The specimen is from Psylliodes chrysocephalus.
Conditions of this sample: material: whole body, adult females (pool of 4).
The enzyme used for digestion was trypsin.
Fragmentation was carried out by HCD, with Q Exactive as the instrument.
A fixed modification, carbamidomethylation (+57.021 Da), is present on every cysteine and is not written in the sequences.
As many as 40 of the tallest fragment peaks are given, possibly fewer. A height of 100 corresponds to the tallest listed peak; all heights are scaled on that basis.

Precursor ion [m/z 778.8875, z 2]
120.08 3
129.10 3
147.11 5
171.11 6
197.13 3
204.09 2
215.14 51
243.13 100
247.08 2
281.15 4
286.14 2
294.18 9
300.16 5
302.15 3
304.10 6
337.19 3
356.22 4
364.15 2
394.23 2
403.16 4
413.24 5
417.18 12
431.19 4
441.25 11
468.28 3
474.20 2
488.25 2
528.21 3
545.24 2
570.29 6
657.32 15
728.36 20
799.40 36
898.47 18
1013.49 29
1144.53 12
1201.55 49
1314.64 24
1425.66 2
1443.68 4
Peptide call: IEIGMDVAASEFFK [0.99]
Molecular formula: C71H109N15O22S
Monoisotopic mass: 1555.7592 Da
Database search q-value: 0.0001
Organism: Psylliodes chrysocephalus
Measured neutral mass: 1555.760 Da
Order taken from the database: none
Ion assignments: 120.08 -> F immonium, 129.10 -> y1-H2O, 147.11 -> y1, 171.11 -> int IG, 215.14 -> a2, 243.13 -> b2, 247.08 -> int MD, 286.14 -> int DVA, 294.18 -> y2, 300.16 -> int EIG, 302.15 -> int IGM, 304.10 -> int GMD, 356.22 -> b3, 364.15 -> int SEF, 413.24 -> b4, 417.18 -> int IGMD, 431.19 -> int EIGM, 441.25 -> y3, 570.29 -> y4, 657.32 -> y5, 728.36 -> y6, 799.40 -> y7, 898.47 -> y8, 1013.49 -> y9, 1144.53 -> y10, 1201.55 -> y11, 1314.64 -> y12, 1425.66 -> y13-H2O, 1443.68 -> y13